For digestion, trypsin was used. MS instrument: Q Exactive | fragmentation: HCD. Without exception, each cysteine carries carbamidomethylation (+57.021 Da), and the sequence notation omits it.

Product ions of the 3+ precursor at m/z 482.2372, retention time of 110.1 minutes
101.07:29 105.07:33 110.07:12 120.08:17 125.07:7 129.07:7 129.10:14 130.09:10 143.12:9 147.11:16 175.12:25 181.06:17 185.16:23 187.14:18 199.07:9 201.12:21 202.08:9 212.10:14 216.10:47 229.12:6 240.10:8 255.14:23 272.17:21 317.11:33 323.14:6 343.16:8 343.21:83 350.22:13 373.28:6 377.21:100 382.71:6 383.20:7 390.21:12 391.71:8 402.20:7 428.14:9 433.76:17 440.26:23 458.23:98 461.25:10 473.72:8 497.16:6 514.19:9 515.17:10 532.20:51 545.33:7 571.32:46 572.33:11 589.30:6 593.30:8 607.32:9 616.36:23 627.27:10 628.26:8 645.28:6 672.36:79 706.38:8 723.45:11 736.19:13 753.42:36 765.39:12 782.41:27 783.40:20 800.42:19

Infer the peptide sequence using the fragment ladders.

Taking the precursor at m/z 482.2372 with its charge of 3+, we get a neutral mass of 1443.690 Da.

From the C-terminus, the y series, with water plus one proton (19.018) as its origin:
y1 175.12: +156.10 = R
y2 272.17: +97.05 = P
y3 343.21: +71.04 = A
y4 458.23: +115.02 = D
y5 571.32: +113.09 = L/I
y6 672.36: +101.04 = T
y7 800.42: +128.06 = Q
Remaining mass between the last y ion and MH+: 644.28 = a gap, left open

b series from the N-terminal end, starting value H+ (1.007):
b2 216.10: +215.09 = a mass that would fit N + T, or Q + S
b? 532.20: +316.10 = a gap, left open
b? 645.28: +113.08 = L/I

What the steps support is [215.09][316.10]LQTLDAPR; they leave the rest open. L = Leu or Ile.

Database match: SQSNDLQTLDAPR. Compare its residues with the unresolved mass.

SQ accounts for the 215.09 gap (calc. 215.091).
SND accounts for the 316.10 gap (calc. 316.102).
The peptide's calculated mass is 1443.695 Da.

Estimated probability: 99%
Peak labels: {"175.12": "y1", "272.17": "y2", "343.21": "y3", "458.23": "y4", "571.32": "y5", "672.36": "y6", "800.42": "y7", "216.10": "b2", "532.20": "b5", "645.28": "b6", "255.14": "y2-17", "782.41": "y7-18", "783.40": "y7-17", "391.71": "y7-18(2+)", "199.07": "b2-17", "514.19": "b5-18", "515.17": "b5-17", "627.27": "b6-18", "628.26": "b6-17", "201.12": "int DL-28", "202.08": "int SN", "229.12": "int DL", "317.11": "int SND", "101.07": "imm(Q)"}